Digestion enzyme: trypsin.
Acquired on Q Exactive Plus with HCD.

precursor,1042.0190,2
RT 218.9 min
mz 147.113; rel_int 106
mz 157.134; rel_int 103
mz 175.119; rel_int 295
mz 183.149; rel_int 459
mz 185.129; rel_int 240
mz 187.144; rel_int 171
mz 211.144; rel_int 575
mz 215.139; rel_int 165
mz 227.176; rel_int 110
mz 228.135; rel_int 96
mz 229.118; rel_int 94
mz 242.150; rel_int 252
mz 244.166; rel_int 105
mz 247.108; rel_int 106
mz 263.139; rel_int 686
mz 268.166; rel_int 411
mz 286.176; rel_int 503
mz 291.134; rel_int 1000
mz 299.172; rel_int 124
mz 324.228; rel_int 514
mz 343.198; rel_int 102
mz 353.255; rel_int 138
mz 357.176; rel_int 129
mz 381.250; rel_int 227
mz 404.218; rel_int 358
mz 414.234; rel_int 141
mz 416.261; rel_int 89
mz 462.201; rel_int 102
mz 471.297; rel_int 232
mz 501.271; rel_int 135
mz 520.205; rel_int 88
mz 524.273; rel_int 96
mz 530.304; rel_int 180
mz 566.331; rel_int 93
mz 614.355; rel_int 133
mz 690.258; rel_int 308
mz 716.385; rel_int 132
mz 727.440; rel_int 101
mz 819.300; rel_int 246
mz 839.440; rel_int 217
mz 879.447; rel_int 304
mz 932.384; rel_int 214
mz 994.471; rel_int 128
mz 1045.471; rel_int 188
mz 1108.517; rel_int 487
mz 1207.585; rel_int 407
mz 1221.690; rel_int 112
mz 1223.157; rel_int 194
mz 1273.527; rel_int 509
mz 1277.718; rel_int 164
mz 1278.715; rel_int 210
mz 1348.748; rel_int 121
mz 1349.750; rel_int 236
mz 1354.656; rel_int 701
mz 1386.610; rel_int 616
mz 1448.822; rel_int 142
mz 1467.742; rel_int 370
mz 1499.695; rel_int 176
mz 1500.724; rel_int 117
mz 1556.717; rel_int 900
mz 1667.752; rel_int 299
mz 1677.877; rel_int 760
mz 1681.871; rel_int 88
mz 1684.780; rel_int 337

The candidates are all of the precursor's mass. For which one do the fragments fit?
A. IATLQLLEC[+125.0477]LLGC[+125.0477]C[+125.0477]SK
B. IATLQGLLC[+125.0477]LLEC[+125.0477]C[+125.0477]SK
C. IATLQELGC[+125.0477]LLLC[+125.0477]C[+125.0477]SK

Answer: B

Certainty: very strong, 99%
Fragment matches:
147.113 y1
157.134 a2
185.129 b2
268.166 b3-18
286.176 b3
299.172 internal LQG
343.198 internal TLQ
381.250 b4-18
414.234 internal ATLQ
462.201 y3
566.331 b6-18
690.258 y4
819.300 y5
932.384 y6
1045.471 y7
1273.527 y8
1386.610 y9
1499.695 y10
1556.717 y11
1667.752 y12-17
1684.780 y12